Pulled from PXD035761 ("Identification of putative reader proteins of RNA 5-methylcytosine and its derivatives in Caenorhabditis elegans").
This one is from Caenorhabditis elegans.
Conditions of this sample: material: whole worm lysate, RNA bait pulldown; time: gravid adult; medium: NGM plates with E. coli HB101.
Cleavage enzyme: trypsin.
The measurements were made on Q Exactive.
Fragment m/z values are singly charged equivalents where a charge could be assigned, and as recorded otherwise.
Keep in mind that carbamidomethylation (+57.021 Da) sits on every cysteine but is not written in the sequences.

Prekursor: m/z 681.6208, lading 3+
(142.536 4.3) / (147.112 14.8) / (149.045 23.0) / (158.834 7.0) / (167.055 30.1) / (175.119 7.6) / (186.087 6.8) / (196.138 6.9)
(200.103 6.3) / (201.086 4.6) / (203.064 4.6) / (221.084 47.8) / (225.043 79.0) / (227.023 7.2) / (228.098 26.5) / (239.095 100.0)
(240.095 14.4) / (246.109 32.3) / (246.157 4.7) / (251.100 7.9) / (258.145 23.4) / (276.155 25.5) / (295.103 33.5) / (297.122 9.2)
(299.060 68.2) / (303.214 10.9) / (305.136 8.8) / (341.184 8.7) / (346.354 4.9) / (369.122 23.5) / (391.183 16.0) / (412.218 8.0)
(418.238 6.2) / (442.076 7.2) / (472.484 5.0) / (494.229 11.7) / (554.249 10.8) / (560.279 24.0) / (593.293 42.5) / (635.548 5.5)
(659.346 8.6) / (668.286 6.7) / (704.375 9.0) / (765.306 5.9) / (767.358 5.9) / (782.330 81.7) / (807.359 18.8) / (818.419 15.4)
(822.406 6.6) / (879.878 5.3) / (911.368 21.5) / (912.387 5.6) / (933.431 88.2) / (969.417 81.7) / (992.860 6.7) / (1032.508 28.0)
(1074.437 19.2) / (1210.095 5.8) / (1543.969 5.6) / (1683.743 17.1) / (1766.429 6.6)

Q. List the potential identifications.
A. KSDYVSSSDYENNYDEK
Confidence in the match: almost certain, 99%
Alternative assignments: none in contention

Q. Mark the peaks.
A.
147.112  y1
276.155  y2
391.183  y3
554.249  y4
668.286  y5
782.330  y6
911.368  y7
1074.437  y8
494.229  b4
593.293  b5
767.358  b7
969.417  b9
258.145  y2-18
765.306  y6-17

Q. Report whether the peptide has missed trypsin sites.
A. Uncut after K1; total 1.

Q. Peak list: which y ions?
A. y1, y2, y3, y4, y5, y6, y7 and y8.